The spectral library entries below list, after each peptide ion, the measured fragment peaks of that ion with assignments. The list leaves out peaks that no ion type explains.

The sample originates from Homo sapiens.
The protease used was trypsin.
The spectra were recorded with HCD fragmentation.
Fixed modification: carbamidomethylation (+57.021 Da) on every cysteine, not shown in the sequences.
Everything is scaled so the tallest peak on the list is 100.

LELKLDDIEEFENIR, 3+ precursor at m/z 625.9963
120.08	40	imm. F
175.12	35	y1
215.14	44	a2
241.08	9	internal EE-18
242.19	5	internal LK
243.13	49	b2
259.09	6	internal EE
277.12	5	internal EF
288.20	12	y2
402.25	57	y3
531.29	71	y4
678.36	100	y5
789.39	8	y6-18
807.40	52	y6
817.42	7	y13(2+)
827.45	58	b7
936.45	32	y7
940.54	9	b8
Estimated confidence: firm

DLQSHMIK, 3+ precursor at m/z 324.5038
110.07	5	imm. H
129.10	22	y1-18
130.09	16	y1-17
147.11	22	y1
201.12	100	a2
211.11	4	b2-18
229.12	7	b2
242.19	2	y2-18
260.20	10	y2
264.65	3	y4(2+)
308.17	9	y5(2+)
356.14	7	internal SHM
363.19	14	y6-18(2+)
363.68	30	y6-17(2+)
372.20	2	y6(2+)
382.19	2	internal HMI
391.24	15	y3
469.22	3	internal SHMI
528.30	6	y4
615.33	7	y5
Estimated confidence: firm

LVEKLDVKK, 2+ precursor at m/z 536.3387
101.11	8	imm. K
102.05	9	imm. E
129.10	76	y1-18
130.09	32	y1-17
147.11	64	y1
185.16	96	a2
213.16	49	b2
229.12	7	internal VE
240.13	8	internal EK-18
258.14	9	internal EK
275.21	13	y2
374.28	12	y3
421.26	17	y7-18(2+)
430.27	17	y7(2+)
456.28	7	internal KLDV
479.80	46	y8(2+)
486.26	8	internal EKLD
489.31	7	y4
602.39	31	y5
698.41	24	b6
730.48	30	y6
797.47	15	b7
841.52	13	y7-18
859.52	100	y7
958.59	21	y8
Estimated confidence: firm

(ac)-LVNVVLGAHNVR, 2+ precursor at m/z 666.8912
175.12	5	y1
185.16	3	internal VL-28
186.12	8	internal VN-28
213.16	4	internal VL
214.12	10	internal VN
227.17	49	a2
237.16	6	b2-18
255.17	32	b2
313.19	7	internal VNV
369.21	87	b3
440.29	6	a4
468.28	50	b4
525.29	8	y4
567.35	18	b5
596.33	8	y5
653.35	100	y6
766.43	98	y7
865.50	95	y8
964.57	27	y9
1078.61	58	y10
Estimated confidence: firm

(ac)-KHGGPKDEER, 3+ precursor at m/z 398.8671
110.07	41	imm. H
157.11	6	y1-18
158.09	8	y1-17
171.11	12	b1
175.12	60	y1
195.09	21	internal HG
226.16	17	internal PK
245.08	10	internal DE
304.16	46	y2
308.17	7	b2
378.68	7	y6-17(2+)
387.19	23	y6(2+)
392.87	13	precursor-18(3+)
393.20	12	precursor-17(3+)
404.21	10	b4-18
405.19	22	b4-17
415.20	7	y3-18
415.71	6	y7(2+)
422.22	13	b4
433.21	38	y3
444.22	45	y8(2+)
512.75	45	y9(2+)
531.21	7	y4-17
548.24	100	y4
676.34	17	y5
Estimated confidence: firm